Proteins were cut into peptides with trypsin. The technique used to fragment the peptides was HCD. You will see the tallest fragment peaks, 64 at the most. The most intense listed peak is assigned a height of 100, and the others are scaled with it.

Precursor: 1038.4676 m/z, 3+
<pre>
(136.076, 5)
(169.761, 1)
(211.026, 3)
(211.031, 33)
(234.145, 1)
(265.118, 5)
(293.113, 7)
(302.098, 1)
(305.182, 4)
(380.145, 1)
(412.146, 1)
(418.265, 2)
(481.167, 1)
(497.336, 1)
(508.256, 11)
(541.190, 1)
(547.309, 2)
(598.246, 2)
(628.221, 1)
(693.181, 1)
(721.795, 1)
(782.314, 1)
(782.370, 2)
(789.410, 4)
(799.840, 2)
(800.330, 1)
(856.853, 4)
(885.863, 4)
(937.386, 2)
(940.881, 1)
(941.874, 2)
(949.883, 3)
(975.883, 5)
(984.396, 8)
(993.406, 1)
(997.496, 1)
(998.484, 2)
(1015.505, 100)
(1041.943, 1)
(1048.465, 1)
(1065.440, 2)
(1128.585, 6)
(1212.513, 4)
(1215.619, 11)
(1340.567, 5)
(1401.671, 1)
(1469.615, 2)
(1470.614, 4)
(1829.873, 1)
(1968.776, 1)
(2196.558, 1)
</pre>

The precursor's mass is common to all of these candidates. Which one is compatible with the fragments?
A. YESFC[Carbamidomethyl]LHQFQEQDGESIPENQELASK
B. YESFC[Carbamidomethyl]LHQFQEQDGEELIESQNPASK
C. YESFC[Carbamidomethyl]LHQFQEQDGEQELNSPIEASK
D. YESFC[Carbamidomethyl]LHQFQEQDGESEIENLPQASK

A

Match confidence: 99%
Explained peaks:
y2: 234.145
y3: 305.182
y4: 418.265
y5: 547.309
y7: 789.410
y9: 1015.505
y9²⁺: 508.256
y10: 1128.585
y11: 1215.619
b2: 293.113
b3: 380.145
b6: 800.330
b7: 937.386
b8: 1065.440
b9: 1212.513
b10: 1340.567
b11: 1469.615
b13²⁺: 856.853
b15²⁺: 949.883
b16²⁺: 993.406
y9-H2O: 997.496
y9-NH3: 998.484
b6-H2O: 782.314
b9-NH3²⁺: 598.246
b15-H2O²⁺: 940.881
b16-NH3: 1968.776
b16-H2O²⁺: 984.396
a2: 265.118
int. DGE: 302.098
imm(Y): 136.076